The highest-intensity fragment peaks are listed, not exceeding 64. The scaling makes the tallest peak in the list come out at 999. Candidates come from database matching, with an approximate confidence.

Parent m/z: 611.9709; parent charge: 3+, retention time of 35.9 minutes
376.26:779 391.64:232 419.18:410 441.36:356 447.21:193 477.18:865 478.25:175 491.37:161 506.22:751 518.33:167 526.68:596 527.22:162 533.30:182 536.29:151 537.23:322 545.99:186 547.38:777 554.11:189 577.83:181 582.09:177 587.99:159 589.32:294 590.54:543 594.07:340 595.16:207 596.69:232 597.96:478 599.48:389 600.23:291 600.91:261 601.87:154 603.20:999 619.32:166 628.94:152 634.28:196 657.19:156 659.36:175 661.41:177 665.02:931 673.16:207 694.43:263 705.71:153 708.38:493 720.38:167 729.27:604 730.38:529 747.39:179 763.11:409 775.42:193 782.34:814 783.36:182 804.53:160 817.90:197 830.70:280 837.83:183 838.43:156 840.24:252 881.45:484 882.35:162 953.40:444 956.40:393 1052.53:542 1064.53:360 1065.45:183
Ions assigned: y3 +EDR (419.18); y4 +S (506.22); y5 +I (619.32); y6 +Y (782.34); y7 +V (881.45); y7++ (441.36); b10 (953.40); b10++ (477.18); b11 +V (1052.53); b11++ (527.22); b13++ +YI (665.02); b14++ +S (708.38); b16++ +ED (830.70); b12-H2O++ (599.48); y7 iso1 (882.35)
Match: SPQDGLANGIVYISEDR
Estimated confidence: very high
Modifications: none
Monoisotopic mass: 1832.8905 Da
Explained intensity: 34%
Neutral mass: 1832.891 Da

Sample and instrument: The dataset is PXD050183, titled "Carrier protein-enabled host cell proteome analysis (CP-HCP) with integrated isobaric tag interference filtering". The biological source of the sample is Escherichia coli. Sample conditions: strain: DH5-alpha; material: cell lysate digest; medium: LB broth. The digest was prepared with trypsin. Instrument: Orbitrap Fusion (fragmentation by CID). MS2 resolution: low (0.5 m/z tolerance).